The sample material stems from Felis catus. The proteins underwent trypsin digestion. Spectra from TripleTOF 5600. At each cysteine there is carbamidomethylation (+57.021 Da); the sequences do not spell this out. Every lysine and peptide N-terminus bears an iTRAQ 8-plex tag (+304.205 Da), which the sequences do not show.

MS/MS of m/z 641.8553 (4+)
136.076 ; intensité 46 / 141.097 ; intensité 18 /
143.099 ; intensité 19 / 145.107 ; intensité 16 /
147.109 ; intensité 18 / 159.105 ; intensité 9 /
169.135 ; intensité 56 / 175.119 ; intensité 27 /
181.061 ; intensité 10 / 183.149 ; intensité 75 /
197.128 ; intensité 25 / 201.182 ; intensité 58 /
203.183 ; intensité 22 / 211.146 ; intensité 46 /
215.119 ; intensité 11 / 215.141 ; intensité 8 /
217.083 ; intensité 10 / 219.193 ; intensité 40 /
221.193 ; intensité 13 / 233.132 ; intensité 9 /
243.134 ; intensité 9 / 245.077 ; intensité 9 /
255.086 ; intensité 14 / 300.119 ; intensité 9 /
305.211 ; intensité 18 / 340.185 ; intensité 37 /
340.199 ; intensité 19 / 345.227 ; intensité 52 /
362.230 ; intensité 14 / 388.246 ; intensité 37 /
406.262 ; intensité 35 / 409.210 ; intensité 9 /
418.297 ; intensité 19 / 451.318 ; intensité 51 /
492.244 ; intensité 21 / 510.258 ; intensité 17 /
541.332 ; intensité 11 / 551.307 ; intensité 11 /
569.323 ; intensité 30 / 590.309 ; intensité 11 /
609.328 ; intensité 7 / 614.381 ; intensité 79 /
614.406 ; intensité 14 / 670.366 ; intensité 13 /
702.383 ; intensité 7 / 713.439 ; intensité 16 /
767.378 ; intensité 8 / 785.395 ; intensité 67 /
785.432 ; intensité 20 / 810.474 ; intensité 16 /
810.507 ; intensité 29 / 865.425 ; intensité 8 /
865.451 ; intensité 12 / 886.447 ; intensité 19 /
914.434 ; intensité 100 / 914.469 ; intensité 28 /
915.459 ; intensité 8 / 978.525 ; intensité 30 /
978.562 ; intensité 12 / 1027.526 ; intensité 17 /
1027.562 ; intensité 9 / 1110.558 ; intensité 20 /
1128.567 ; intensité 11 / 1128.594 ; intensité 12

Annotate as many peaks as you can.
451.318 [y1 +K], 614.381 [y2 +Y], 713.439 [y3 +V], 810.507 [y4 +P], 406.262 [b1 +T], 569.323 [b2 +Y], 670.366 [b3 +T], 785.395 [b4 +D], 914.434 [b5 +E], 1027.526 [b6 +L], 1128.567 [b7 +T], 551.307 [b2-H2O], 767.378 [b4-H2O], 1110.558 [b7-H2O], 541.332 [a2], 886.447 [a5], 340.185 [int. PIE], 136.076 [Y immonium], 305.211 [intact tag]

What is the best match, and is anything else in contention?
TYTDELTPIESTVPVYK
Reliability: 0.99
Other contenders: none close

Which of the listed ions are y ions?
y1, y2, y3 and y4.